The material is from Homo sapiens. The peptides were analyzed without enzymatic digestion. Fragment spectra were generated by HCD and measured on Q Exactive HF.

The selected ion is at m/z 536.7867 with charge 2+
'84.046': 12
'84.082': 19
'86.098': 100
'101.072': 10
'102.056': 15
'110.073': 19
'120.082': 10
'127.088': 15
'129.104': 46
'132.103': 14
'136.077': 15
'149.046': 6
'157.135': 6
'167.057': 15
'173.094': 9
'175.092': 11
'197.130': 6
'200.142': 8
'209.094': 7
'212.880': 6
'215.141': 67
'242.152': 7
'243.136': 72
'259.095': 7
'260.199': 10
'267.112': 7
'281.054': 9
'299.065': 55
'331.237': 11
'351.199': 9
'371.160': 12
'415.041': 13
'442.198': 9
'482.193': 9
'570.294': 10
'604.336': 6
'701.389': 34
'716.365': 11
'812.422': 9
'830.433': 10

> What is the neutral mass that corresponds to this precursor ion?
1071.559 Da; that is (m/z − 1.00728) times 2.

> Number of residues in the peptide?
10 residues.

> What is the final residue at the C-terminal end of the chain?
L/I, leucine or isoleucine.

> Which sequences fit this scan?
LEEPSADAKL [0.99]

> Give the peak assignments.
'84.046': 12 Imm-E-H2O
'84.082': 19 Imm-K-NH3
'86.098': 100 Imm-L/I
'101.072': 10 unknown
'102.056': 15 Imm-E
'110.073': 19 unknown
'120.082': 10 unknown
'127.088': 15 unknown
'129.104': 46 unknown
'132.103': 14 y1
'136.077': 15 unknown
'149.046': 6 unknown
'157.135': 6 unknown
'167.057': 15 unknown
'173.094': 9 unknown
'175.092': 11 unknown
'197.130': 6 unknown
'200.142': 8 internal-AK
'209.094': 7 unknown
'212.880': 6 unknown
'215.141': 67 a2
'242.152': 7 unknown
'243.136': 72 b2
'259.095': 7 internal-EE
'260.199': 10 y2
'267.112': 7 unknown
'281.054': 9 unknown
'299.065': 55 unknown
'331.237': 11 y3
'351.199': 9 y7^2
'371.160': 12 internal-PSAD
'415.041': 13 unknown
'442.198': 9 internal-PSADA
'482.193': 9 unknown
'570.294': 10 internal-PSADAK
'604.336': 6 y6
'701.389': 34 y7
'716.365': 11 unknown
'812.422': 9 y8-H2O
'830.433': 10 y8